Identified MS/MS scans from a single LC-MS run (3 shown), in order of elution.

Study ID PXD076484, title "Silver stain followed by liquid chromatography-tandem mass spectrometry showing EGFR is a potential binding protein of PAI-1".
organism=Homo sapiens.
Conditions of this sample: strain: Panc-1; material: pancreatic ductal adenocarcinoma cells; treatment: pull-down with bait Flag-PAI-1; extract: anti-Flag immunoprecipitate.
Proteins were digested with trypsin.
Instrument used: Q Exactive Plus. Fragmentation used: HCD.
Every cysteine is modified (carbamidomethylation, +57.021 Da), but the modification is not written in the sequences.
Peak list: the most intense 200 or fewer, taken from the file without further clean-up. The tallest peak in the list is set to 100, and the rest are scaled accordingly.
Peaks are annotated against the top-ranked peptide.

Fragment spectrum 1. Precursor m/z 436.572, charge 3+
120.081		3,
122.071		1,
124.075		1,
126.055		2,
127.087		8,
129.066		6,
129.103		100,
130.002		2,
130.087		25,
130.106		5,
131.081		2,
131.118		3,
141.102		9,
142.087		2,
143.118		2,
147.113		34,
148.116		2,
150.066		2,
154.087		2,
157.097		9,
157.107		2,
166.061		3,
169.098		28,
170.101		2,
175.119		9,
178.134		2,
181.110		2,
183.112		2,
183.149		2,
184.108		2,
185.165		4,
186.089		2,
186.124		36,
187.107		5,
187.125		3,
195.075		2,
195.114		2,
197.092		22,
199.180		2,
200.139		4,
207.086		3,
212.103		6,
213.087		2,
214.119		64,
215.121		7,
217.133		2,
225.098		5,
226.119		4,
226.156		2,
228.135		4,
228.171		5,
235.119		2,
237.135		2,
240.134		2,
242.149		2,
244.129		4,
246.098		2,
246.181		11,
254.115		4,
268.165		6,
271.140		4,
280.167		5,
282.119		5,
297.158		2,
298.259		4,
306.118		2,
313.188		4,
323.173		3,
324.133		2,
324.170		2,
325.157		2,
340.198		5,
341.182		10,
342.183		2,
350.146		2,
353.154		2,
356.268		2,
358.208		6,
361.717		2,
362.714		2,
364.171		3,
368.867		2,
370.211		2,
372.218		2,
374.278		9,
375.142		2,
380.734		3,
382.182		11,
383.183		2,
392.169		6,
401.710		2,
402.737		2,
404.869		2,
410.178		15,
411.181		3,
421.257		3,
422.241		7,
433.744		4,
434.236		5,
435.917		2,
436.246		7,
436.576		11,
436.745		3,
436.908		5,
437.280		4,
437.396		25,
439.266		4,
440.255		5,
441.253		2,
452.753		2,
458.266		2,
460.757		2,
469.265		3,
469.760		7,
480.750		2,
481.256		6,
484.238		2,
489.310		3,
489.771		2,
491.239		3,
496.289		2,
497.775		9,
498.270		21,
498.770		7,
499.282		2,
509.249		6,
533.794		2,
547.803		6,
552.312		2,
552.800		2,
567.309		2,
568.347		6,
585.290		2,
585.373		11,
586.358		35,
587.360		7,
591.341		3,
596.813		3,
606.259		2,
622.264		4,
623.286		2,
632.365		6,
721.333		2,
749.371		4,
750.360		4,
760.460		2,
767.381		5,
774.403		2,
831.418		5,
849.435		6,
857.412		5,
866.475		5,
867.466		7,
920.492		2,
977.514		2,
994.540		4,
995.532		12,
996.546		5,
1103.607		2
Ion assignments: 129.103 y1-H2O, 130.087 y1-NH3, 130.106 y1-H2O isotope, 147.113 y1, 148.116 y1 isotope, 186.089 internal GAG, 186.124 a2, 187.125 a2 isotope, 197.092 b2-NH3, 214.119 b2, 215.121 b2 isotope, 228.135 internal VGA, 228.171 y2-H2O, 246.181 y2, 271.140 internal NVG, 282.119 internal GSH, 313.188 b3, 341.182 internal PN[+0.9840]K, 342.183 internal PN[+0.9840]K isotope, 350.146 internal HPN[+0.9840], 356.268 y3-H2O, 370.211 b4, 374.278 y3, 434.236 y8²⁺, 436.576 p³⁺, 436.908 p³⁺ isotope, 440.255 internal PN[+0.9840]KV, 460.757 y9-H2O²⁺, 469.760 y9²⁺, 489.310 y4, 498.270 b6, 547.803 y11²⁺, 585.290 b7, 586.358 y5, 587.360 y5 isotope, 867.466 y8, 920.492 y9-H2O, 977.514 y10-H2O, 995.532 y10
Assignment: VNVGAGSHPN[+0.9840]KVK [0.95]

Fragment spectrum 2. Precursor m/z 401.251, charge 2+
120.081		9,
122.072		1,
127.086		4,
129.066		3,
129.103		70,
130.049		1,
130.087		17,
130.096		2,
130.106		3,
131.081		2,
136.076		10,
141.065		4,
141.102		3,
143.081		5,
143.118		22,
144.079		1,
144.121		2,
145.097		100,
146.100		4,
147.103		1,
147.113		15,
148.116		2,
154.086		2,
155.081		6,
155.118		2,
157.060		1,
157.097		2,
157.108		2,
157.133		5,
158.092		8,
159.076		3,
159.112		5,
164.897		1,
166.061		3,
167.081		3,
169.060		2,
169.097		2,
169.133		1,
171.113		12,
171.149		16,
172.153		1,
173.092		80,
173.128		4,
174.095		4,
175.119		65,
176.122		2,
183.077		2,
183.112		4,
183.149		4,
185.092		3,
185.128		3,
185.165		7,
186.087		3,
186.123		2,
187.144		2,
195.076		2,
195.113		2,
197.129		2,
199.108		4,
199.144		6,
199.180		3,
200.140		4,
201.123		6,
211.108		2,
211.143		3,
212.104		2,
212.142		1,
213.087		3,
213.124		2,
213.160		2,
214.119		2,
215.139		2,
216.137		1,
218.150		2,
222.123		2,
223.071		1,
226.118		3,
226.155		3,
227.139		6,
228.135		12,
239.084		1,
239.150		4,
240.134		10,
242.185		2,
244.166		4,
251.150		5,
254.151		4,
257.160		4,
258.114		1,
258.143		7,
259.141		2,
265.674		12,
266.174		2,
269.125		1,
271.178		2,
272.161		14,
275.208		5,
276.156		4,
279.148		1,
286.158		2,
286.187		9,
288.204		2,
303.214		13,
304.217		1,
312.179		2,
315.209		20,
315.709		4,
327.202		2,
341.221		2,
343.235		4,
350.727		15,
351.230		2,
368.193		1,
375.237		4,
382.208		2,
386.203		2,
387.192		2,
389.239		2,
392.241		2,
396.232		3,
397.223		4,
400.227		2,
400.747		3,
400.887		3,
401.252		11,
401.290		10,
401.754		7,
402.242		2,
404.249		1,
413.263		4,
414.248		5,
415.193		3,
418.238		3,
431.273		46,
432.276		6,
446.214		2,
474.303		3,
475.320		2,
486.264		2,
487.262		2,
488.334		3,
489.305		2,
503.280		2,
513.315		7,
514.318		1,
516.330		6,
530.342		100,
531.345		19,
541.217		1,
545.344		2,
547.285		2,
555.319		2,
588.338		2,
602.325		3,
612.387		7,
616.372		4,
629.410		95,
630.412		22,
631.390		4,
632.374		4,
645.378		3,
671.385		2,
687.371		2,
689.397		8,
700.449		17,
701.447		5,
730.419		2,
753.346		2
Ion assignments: 143.118 internal AV-CO, 144.121 internal AV-CO isotope, 145.097 a2, 146.100 a2 isotope, 155.081 b2-H2O, 157.108 y1-H2O, 158.092 y1-NH3, 171.113 internal AV, 171.149 internal VV-CO, 172.153 internal VV-CO isotope, 173.092 b2, 174.095 b2 isotope, 175.119 y1, 176.122 y1 isotope, 199.144 internal VV, 200.140 internal VQ-CO, 228.135 internal VQ, 244.166 a3, 254.151 b3-H2O, 257.160 y4-NH3²⁺, 265.674 y4²⁺, 266.174 y4²⁺ isotope, 272.161 b3, 286.187 y2-NH3, 303.214 y2, 304.217 y2 isotope, 315.209 y5²⁺, 315.709 y5²⁺ isotope, 327.202 internal VVQ, 350.727 y6²⁺, 351.230 y6²⁺ isotope, 392.241 p-H2O²⁺, 401.252 p²⁺, 401.754 p²⁺ isotope, 413.263 y3-H2O, 414.248 y3-NH3, 431.273 y3, 432.276 y3 isotope, 513.315 y4-NH3, 514.318 y4-NH3 isotope, 530.342 y4, 531.345 y4 isotope, 612.387 y5-NH3, 629.410 y5, 630.412 y5 isotope, 700.449 y6, 701.447 y6 isotope
Assignment: TAVVQKR [0.99]

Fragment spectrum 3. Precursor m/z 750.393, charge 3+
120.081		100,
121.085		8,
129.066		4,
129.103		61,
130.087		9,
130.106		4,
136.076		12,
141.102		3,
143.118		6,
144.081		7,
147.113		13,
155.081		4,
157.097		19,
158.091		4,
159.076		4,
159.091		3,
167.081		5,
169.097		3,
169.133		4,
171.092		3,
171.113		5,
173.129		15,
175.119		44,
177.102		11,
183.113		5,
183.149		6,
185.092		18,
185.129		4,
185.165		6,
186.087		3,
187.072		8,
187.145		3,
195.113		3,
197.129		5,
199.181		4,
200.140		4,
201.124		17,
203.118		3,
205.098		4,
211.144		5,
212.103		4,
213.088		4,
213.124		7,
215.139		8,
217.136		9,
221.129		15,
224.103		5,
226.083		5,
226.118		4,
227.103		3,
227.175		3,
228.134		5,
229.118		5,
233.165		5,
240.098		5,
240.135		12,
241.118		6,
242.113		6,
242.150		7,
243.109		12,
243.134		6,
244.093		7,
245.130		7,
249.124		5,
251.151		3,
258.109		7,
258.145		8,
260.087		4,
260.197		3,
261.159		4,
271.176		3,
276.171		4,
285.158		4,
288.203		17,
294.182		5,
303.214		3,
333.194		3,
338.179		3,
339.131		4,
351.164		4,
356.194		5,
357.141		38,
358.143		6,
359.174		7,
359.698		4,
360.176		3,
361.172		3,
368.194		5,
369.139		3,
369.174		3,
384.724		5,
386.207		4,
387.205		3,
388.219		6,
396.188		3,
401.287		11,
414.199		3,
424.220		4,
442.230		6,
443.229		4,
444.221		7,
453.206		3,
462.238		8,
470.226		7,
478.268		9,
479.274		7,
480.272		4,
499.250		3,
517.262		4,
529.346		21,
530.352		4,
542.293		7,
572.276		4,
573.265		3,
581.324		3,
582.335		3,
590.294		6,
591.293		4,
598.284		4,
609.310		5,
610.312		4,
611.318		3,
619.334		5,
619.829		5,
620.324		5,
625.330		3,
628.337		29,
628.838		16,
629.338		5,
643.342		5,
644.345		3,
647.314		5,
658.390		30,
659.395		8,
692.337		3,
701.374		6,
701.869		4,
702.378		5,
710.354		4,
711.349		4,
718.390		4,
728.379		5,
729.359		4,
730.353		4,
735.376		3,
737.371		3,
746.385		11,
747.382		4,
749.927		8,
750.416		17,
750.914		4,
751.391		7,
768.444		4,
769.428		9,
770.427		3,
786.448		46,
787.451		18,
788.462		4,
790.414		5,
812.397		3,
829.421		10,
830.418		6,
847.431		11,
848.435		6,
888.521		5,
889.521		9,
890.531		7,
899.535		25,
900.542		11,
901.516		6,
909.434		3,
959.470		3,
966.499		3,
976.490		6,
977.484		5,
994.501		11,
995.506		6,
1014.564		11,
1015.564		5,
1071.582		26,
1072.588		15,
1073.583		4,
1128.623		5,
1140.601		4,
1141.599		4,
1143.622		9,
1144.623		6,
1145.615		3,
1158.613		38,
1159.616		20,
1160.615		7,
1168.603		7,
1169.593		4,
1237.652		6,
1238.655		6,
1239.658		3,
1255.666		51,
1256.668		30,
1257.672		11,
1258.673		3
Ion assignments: 120.081 immonium F, 121.085 immonium F isotope, 129.103 internal GV-CO, 130.106 internal GV-CO isotope, 157.097 internal GV, 158.091 y1-NH3, 167.081 internal PS-H2O, 173.129 internal VT-CO, 175.119 y1, 177.102 a2, 183.113 internal VT-H2O, 185.092 internal PS, 186.087 internal QG, 199.181 internal LI-CO, 201.124 internal VT, 205.098 b2, 217.136 internal FP-CO, 221.129 internal TF-CO, 224.103 internal PSG-H2O, 227.175 internal LI, 229.118 internal DI, 240.098 internal EQ-H2O, 240.135 internal KE-H2O, 242.113 internal PSG, 242.150 internal IQ, 245.130 internal FP, 249.124 internal TF, 258.109 internal EQ, 258.145 internal KE, 260.087 internal SGD, 271.176 y2-NH3, 276.171 internal FK, 285.158 internal QGV, 288.203 y2, 333.194 b3, 357.141 internal PSGD, 358.143 internal PSGD isotope, 368.194 internal KEQ-H2O, 384.724 y6-H2O²⁺, 386.207 internal KEQ, 401.287 y3, 414.199 internal EQGV, 424.220 b8²⁺, 443.229 internal KEQG, 444.221 b4-H2O, 462.238 b4, 470.226 internal PSGDI, 499.250 internal IQEQ, 529.346 y4, 530.352 y4 isotope, 573.265 b5-NH3, 590.294 b5, 591.293 b5 isotope, 598.284 internal PSGDIQ, 619.334 y11-H2O²⁺, 619.829 y11-NH3²⁺, 628.337 y11²⁺, 628.838 y11²⁺ isotope, 629.338 y11²⁺ 2nd isotope, 647.314 b6, 658.390 y5, 659.395 y5 isotope, 718.390 a7, 728.379 b7-H2O, 729.359 b7-NH3, 746.385 b7, 747.382 b7 isotope, 768.444 y6-H2O, 769.428 y6-NH3, 770.427 y6-NH3 isotope, 786.448 y6, 787.451 y6 isotope, 829.421 b8-H2O, 830.418 b8-H2O isotope, 847.431 b8, 848.435 b8 isotope, 899.535 y7, 900.542 y7 isotope, 976.490 b9-H2O, 994.501 b9, 995.506 b9 isotope, 1014.564 y8, 1015.564 y8 isotope, 1071.582 y9, 1072.588 y9 isotope, 1073.583 y9 2nd isotope, 1140.601 y10-H2O, 1141.599 y10-H2O isotope, 1158.613 y10, 1159.616 y10 isotope, 1160.615 y10 2nd isotope, 1237.652 y11-H2O, 1238.655 y11-H2O isotope, 1239.658 y11-H2O 2nd isotope, 1255.666 y11, 1256.668 y11 isotope, 1257.672 y11 2nd isotope, 1258.673 y11 3rd isotope
Assignment: GFKEQGVTFPSGDIQEQLIR [0.99]